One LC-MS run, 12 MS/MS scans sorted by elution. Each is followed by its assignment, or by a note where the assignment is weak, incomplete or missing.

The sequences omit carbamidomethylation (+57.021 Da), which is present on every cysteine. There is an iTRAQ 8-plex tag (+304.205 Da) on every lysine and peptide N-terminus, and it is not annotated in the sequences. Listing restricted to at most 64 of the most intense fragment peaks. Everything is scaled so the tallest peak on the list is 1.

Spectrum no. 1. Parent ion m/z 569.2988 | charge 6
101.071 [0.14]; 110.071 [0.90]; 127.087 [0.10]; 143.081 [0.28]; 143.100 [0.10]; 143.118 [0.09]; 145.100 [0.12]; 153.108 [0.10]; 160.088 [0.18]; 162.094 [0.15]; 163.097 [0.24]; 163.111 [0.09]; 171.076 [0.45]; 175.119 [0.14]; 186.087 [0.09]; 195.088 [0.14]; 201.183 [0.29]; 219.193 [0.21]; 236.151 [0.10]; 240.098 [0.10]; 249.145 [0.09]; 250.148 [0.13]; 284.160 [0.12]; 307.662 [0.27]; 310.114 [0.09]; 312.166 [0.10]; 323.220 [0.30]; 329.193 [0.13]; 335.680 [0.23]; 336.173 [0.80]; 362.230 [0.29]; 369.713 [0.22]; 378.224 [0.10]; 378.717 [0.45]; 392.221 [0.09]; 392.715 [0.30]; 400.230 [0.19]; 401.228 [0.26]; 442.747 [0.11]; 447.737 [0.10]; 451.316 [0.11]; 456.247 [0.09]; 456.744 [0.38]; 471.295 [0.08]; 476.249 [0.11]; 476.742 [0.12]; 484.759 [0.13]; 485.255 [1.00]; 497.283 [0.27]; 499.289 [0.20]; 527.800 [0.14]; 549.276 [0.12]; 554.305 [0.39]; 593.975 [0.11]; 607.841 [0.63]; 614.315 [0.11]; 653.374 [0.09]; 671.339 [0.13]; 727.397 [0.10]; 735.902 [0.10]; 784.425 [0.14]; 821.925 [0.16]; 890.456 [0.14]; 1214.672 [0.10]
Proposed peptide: VELMPLPPWQPVGEN[+0.9840]FTLSCRVPGAGPR with an M+1 precursor (prob. 35%) or VELMPLPPWQPVGENFTLSCRVPGAGPR with an M+2 precursor (prob. 15%) or VELMPLPPWQ[+0.9840]PVGENFTLSCRVPGAGPR with an M+1 precursor (prob. 10%) or none of these (prob. 40%)
The extra dalton could be deamidation or an isotope peak.
Fragment ions for the leading candidate:
ion	m/z
y1	175.119
y3	329.193
y4	400.230
y6	554.305
y7	653.374
y9²⁺	485.255
y3-NH3	312.166
y9-NH3²⁺	476.742
imm Q	101.071

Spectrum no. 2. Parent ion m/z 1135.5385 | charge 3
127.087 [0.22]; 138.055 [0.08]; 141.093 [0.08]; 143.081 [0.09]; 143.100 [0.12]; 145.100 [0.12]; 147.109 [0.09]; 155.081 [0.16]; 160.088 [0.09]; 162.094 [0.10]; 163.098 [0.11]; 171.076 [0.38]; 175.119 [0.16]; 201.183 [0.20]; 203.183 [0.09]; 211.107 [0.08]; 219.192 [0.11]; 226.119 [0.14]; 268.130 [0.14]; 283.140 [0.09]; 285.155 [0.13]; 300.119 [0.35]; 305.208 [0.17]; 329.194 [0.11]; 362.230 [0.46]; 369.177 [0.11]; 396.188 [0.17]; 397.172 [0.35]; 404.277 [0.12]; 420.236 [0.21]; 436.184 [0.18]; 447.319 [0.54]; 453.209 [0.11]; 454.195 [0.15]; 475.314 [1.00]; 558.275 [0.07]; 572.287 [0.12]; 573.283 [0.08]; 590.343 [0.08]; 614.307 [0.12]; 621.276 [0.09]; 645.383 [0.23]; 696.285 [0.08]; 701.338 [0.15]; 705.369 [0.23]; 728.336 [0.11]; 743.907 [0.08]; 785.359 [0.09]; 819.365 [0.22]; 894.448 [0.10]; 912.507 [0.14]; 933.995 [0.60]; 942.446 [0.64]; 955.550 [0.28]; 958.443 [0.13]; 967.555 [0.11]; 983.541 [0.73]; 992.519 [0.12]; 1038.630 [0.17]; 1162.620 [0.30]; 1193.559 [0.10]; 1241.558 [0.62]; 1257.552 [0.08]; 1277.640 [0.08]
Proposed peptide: GLP[+15.9949]GPP[+15.9949]GAP[+15.9949]GPQGFQGPP[+15.9949]GEP[+15.9949]GEP[+15.9949]GASGPMGPR (prob. 30%) or none of these (prob. 70%)
Fragment ions:
ion	m/z
y1	175.119
y3	329.194
y6	614.307
y7	701.338
y10	942.446
y13	1241.558
y13²⁺	621.276
y17²⁺	819.365
b1	362.230
b2	475.314
b4	645.383
b7	912.507
b8	983.541
a2	447.319
a8	955.550
GP-CO internal	127.087
P[+15.9949]G-CO internal	143.081
GP internal	155.081
P[+15.9949]G internal	171.076
PP[+15.9949] internal	211.107
PQ internal	226.119
P[+15.9949]GP internal	268.130
GPQ internal	283.140
P[+15.9949]GE internal	300.119
P[+15.9949]GPQ internal	396.188
PP[+15.9949]GE internal	397.172
P[+15.9949]GPQG internal	453.209

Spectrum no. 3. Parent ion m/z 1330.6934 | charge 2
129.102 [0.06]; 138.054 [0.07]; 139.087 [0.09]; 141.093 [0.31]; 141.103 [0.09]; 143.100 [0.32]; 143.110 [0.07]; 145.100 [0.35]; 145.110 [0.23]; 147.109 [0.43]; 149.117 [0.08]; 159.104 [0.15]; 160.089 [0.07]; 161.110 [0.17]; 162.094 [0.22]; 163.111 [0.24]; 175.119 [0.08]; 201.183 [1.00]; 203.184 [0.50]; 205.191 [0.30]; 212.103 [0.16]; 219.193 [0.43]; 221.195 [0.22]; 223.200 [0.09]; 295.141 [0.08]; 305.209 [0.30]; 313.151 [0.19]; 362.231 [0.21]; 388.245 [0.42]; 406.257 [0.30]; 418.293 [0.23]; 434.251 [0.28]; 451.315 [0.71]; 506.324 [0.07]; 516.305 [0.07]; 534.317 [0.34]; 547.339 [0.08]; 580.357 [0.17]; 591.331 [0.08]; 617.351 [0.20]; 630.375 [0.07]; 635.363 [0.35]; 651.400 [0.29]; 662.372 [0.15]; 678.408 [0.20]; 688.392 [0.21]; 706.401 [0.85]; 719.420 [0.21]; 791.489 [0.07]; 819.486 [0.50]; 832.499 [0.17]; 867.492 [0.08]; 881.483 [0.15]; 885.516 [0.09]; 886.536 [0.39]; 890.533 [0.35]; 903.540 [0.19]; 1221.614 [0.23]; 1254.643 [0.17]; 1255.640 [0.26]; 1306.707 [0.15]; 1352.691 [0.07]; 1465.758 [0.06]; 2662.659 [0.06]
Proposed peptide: TQTAIASEDMPNTLTEAEK with an M+2 precursor (prob. 99%)
Fragment ions:
ion	m/z
y1	451.315
y2	580.357
y3	651.400
y5	881.483
y9	1306.707
b1	406.257
b2	534.317
b3	635.363
b4	706.401
b5	819.486
b9	1221.614
b2-H2O	516.305
b3-H2O	617.351
b4-H2O	688.392
a2	506.324
a4	678.408
a5	791.489
PNT-H2O internal	295.141
PNT internal	313.151
intact tag	305.209

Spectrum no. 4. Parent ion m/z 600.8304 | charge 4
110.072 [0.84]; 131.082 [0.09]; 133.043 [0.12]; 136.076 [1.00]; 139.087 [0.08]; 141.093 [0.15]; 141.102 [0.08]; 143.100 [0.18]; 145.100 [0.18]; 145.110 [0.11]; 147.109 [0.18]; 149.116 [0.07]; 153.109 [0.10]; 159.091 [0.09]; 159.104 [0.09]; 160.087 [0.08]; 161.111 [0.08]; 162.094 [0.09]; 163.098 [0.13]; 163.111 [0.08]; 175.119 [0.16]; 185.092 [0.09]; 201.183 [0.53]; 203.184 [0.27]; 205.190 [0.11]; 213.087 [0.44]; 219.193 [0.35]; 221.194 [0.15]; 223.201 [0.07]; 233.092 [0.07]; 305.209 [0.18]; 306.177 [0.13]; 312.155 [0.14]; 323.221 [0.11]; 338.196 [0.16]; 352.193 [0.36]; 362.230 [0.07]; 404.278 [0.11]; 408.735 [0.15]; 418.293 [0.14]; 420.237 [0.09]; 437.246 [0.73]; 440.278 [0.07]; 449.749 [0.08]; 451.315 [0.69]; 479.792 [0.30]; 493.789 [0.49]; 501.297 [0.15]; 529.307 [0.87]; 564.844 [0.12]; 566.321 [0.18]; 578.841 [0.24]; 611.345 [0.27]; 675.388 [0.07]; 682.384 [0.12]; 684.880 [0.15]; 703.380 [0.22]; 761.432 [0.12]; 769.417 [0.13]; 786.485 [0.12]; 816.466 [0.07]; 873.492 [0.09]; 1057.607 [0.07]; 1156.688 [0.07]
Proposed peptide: GFGHIGIAVPDVYSACK with an M+1 precursor (prob. 99%)
Fragment ions:
ion	m/z
y1	451.315
y2	611.345
y2²⁺	306.177
y3	682.384
y4	769.417
b1	362.230
b3	566.321
b4	703.380
b4²⁺	352.193
b5	816.466
b5²⁺	408.735
b6	873.492
b6²⁺	437.246
b7²⁺	493.789
b8	1057.607
b8²⁺	529.307
b9²⁺	578.841
b11²⁺	684.880
a4	675.388
PD-CO internal	185.092
PD internal	213.087
VPD internal	312.155
imm H	110.072
imm C(cam)	133.043
imm Y	136.076
intact tag	305.209

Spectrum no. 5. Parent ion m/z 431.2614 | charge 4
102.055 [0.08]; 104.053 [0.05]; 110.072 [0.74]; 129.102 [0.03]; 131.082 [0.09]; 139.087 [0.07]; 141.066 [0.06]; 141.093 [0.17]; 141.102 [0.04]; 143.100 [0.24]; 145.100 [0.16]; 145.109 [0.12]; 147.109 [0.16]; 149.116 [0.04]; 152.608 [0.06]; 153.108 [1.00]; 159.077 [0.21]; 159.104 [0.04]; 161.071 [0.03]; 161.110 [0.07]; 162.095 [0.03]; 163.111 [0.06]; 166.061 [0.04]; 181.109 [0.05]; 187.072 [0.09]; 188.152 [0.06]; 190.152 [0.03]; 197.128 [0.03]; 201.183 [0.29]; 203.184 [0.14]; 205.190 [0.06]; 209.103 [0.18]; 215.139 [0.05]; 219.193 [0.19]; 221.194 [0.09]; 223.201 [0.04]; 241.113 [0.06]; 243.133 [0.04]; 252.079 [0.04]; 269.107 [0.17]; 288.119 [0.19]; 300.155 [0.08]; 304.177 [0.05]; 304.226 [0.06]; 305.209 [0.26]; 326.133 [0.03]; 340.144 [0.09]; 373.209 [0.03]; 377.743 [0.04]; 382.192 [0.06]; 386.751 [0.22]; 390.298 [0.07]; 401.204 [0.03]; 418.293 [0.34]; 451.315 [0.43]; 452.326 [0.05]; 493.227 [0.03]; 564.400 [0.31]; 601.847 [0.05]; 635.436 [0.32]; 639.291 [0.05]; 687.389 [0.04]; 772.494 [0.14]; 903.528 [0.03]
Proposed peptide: ITGEIMHALK with an M+1 precursor (prob. 99%)
Fragment ions:
ion	m/z
y1	451.315
y2	564.400
y3	635.436
y4	772.494
y4²⁺	386.751
y5	903.528
y8²⁺	601.847
b1	418.293
b4-H2O	687.389
a1	390.298
TGE internal	288.119
GEI internal	300.155
MHA internal	340.144
IMH internal	382.192
TGEI internal	401.204
imm E	102.055
imm M	104.053
imm H	110.072
intact tag	305.209

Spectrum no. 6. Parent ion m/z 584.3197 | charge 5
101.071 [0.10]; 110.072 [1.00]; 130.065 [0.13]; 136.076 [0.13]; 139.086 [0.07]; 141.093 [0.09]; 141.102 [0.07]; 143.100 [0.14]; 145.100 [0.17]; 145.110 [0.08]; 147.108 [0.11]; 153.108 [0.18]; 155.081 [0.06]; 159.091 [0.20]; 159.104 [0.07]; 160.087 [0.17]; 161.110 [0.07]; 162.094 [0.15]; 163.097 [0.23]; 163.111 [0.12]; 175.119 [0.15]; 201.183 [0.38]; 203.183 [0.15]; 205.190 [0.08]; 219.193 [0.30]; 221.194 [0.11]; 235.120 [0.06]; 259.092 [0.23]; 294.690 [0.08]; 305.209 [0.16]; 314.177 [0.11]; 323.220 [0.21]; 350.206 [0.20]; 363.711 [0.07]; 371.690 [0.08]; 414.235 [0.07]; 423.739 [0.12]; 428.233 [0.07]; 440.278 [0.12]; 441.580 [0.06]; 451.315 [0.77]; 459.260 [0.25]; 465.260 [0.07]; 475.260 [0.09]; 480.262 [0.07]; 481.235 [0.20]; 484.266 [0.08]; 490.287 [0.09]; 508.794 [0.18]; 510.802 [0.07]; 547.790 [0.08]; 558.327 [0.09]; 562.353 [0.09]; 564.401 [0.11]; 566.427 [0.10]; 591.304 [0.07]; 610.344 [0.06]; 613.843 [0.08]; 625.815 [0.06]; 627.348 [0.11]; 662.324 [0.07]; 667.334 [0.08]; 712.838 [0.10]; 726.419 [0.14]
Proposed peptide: no confident match

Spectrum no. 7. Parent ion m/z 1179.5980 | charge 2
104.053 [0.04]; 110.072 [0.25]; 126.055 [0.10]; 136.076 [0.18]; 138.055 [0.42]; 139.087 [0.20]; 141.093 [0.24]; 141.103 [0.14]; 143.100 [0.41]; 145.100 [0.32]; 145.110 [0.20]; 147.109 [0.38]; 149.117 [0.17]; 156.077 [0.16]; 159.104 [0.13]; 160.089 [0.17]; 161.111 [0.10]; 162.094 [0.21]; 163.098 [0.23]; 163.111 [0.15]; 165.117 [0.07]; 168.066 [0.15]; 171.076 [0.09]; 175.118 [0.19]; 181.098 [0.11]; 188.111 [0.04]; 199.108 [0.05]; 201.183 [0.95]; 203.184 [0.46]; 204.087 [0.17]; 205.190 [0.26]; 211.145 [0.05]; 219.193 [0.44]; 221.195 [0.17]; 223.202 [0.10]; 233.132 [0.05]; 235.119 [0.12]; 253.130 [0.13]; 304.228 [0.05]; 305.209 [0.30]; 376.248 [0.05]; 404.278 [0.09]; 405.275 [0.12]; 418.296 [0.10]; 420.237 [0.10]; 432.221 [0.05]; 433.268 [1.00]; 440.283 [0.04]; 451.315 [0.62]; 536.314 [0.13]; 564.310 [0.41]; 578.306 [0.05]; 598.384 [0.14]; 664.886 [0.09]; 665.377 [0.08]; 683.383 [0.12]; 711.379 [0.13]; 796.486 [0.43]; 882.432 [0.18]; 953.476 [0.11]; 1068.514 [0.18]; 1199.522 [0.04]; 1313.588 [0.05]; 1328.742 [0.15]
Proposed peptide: QMFGNADMNTFPTFK with an M+1 precursor (prob. 99%)
Fragment ions:
ion	m/z
y1	451.315
y2	598.384
y4	796.486
b1	433.268
b2	564.310
b3	711.379
b5	882.432
b6	953.476
b7	1068.514
b9	1313.588
a1	405.275
a2	536.314
a3	683.383
imm M	104.053
intact tag	305.209

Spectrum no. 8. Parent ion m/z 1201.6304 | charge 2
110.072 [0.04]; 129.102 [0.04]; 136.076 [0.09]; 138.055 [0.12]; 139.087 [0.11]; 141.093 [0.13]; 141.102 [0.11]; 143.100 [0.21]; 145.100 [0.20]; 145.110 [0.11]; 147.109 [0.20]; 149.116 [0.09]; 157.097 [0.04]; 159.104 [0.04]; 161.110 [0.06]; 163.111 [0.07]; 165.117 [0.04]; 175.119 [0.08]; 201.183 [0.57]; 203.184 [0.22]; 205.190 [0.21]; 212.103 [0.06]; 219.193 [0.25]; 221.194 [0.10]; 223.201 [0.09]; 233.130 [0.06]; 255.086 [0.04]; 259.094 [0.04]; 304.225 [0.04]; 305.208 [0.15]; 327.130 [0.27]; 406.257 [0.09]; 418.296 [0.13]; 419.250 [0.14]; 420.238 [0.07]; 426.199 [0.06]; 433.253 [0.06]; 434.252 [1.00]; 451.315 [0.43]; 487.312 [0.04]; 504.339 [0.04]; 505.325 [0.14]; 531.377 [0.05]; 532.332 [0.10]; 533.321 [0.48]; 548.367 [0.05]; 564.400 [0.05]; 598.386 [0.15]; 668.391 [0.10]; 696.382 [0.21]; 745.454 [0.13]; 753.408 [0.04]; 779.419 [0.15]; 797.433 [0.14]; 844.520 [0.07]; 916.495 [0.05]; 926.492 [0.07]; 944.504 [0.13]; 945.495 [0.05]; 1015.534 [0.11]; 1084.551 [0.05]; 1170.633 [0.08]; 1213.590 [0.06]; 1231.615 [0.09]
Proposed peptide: EVYTFASEPNDVFFK with an M+1 precursor (prob. 99%)
Fragment ions:
ion	m/z
y1	451.315
y2	598.386
y3	745.454
y4	844.520
y7	1170.633
b1	434.252
b2	533.321
b3	696.382
b4	797.433
b5	944.504
b6	1015.534
b8	1231.615
b4-H2O	779.419
b5-H2O	926.492
b7-H2O	1084.551
b8-H2O	1213.590
a1	406.257
a2	505.325
a3	668.391
PN internal	212.103
PND internal	327.130
PNDV internal	426.199
imm Y	136.076
intact tag	305.208

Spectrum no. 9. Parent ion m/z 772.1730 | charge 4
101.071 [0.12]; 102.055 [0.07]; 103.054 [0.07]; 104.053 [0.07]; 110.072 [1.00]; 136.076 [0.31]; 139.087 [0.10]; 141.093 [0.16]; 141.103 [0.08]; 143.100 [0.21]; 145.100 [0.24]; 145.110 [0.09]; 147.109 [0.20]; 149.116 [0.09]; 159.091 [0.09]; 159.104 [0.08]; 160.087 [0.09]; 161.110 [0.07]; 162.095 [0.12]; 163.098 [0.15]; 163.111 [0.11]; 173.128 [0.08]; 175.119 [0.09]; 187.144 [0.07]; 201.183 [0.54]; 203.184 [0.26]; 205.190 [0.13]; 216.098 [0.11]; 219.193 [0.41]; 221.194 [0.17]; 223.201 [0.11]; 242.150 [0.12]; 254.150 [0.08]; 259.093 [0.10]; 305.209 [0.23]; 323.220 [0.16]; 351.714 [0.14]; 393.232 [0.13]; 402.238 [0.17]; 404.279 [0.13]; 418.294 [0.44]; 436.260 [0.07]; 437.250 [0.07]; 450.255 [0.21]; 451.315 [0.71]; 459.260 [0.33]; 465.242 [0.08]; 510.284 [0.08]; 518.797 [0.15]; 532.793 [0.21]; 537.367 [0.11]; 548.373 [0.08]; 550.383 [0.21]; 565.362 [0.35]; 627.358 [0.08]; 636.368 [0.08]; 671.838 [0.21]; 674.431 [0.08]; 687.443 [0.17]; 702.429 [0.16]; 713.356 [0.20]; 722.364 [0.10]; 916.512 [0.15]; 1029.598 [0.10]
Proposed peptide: LFHTNFYDTVGTIQLINDHVK with an M+2 precursor (prob. 90%) or LFHTNFYDTVGTIQ[+0.9840]LINDHVK with an M+1 precursor (prob. 10%)
The extra dalton could be deamidation or an isotope peak.
Fragment ions for the leading candidate:
ion	m/z
y1	451.315
y2	550.383
y3	687.443
y5	916.512
y6	1029.598
b1	418.294
b2	565.362
b3	702.429
b3²⁺	351.714
b4²⁺	402.238
b5²⁺	459.260
b6²⁺	532.793
b8²⁺	671.838
b9²⁺	722.364
y8-NH3²⁺	627.358
b4-H2O²⁺	393.232
b5-H2O²⁺	450.255
b9-H2O²⁺	713.356
a2	537.367
a3	674.431
TN internal	216.098
IQ internal	242.150
imm Q	101.071
imm H	110.072
imm Y	136.076
intact tag	305.209

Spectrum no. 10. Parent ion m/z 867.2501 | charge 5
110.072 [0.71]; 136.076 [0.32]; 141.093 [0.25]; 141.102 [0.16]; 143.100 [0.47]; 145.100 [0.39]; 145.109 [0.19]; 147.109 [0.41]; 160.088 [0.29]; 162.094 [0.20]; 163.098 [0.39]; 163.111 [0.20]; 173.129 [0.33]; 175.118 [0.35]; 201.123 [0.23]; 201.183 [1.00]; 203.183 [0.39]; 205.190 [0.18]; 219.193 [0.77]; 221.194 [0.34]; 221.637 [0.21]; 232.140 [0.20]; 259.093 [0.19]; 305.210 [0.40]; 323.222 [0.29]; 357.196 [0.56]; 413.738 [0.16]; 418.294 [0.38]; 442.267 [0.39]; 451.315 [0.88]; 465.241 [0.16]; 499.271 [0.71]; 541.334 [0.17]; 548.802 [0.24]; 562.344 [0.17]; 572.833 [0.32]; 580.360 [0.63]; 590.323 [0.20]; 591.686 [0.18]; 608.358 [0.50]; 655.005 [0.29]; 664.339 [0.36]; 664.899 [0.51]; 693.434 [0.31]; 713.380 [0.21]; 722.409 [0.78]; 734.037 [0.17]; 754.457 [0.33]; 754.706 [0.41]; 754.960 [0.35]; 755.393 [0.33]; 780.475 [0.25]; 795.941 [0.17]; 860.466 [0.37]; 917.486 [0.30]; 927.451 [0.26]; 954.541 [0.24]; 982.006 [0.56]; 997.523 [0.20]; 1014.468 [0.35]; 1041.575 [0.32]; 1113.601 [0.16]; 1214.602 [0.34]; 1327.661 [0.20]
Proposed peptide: HVGDLGNVTADKDGVADVSIEDSVISLSGDHCIIGR with an M+3 precursor (prob. 90%)
Fragment ions:
ion	m/z
y1	175.118
y2	232.140
y6	755.393
y8	927.451
y9	1014.468
y11	1214.602
y12	1327.661
y12²⁺	664.339
b1	442.267
b1²⁺	221.637
b2	541.334
b4	713.380
b4²⁺	357.196
b5²⁺	413.738
b7	997.523
b7²⁺	499.271
b8²⁺	548.802
b3-H2O	580.360
b9-H2O²⁺	590.323
imm H	110.072
intact tag	305.210

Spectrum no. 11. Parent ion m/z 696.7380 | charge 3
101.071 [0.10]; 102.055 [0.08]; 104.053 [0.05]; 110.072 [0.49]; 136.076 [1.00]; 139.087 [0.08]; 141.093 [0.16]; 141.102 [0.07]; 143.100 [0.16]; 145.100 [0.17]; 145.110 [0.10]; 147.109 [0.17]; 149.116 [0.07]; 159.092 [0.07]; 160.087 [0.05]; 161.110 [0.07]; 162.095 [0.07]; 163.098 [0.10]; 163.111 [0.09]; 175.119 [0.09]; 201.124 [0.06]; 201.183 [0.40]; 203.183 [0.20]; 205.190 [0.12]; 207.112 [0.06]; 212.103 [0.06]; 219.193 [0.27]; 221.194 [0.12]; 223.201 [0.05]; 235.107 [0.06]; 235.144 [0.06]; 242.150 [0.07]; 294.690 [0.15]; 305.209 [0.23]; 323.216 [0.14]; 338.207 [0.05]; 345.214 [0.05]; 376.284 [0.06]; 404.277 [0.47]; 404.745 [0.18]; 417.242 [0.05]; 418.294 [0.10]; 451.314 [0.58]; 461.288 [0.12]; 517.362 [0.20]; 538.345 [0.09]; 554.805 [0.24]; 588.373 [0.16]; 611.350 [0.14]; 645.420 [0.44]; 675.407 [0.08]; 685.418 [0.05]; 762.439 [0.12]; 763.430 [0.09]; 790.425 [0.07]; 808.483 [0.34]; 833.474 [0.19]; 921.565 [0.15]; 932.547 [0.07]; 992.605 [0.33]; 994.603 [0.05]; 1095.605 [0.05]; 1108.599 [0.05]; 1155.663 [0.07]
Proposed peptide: VIQYLAYVASSHK with an M+1 precursor (prob. 99%)
Fragment ions:
ion	m/z
y1	451.314
y2	588.373
y2²⁺	294.690
y3	675.407
y3²⁺	338.207
y4	762.439
y5	833.474
y5²⁺	417.242
y6	932.547
y7	1095.605
b1	404.277
b2	517.362
b3	645.420
b4	808.483
b5	921.565
b6	992.605
b7	1155.663
a1	376.284
AY-CO internal	207.112
AY internal	235.107
IQ internal	242.150
imm Q	101.071
imm H	110.072
imm Y	136.076
intact tag	305.209

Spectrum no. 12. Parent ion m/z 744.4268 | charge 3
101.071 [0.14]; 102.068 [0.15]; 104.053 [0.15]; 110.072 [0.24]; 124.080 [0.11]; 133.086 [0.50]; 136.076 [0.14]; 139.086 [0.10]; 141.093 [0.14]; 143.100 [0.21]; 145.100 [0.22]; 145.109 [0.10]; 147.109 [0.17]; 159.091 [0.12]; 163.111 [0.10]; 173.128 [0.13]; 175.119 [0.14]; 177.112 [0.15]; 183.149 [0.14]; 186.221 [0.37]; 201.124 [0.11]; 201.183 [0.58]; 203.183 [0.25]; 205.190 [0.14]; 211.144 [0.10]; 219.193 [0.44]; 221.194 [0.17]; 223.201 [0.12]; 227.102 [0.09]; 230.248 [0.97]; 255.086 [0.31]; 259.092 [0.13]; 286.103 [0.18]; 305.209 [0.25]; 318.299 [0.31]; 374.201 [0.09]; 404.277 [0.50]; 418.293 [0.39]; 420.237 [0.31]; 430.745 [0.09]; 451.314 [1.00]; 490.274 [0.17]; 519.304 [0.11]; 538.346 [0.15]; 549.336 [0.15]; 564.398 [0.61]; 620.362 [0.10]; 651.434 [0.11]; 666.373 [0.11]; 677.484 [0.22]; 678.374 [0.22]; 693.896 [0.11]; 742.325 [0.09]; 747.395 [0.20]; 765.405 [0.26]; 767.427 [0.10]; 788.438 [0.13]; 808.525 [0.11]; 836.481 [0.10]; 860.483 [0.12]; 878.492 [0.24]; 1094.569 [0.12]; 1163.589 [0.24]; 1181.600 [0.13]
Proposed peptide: LMESITDSLQMLIK with an M+1 precursor (prob. 99%)
Fragment ions:
ion	m/z
y1	451.314
y2	564.398
y3	677.484
y4	808.525
b1	418.293
b2	549.336
b3	678.374
b4	765.405
b5	878.492
b7	1094.569
b8	1181.600
b4-H2O	747.395
b5-H2O	860.483
b8-H2O	1163.589
imm Q	101.071
imm M	104.053
intact tag	305.209

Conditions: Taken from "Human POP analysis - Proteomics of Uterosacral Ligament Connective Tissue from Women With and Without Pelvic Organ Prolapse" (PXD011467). The material is from Homo sapiens. Conditions of this sample: material: uterosacral ligament connective tissue. The protease used was trypsin. The instrument in this experiment was Q Exactive.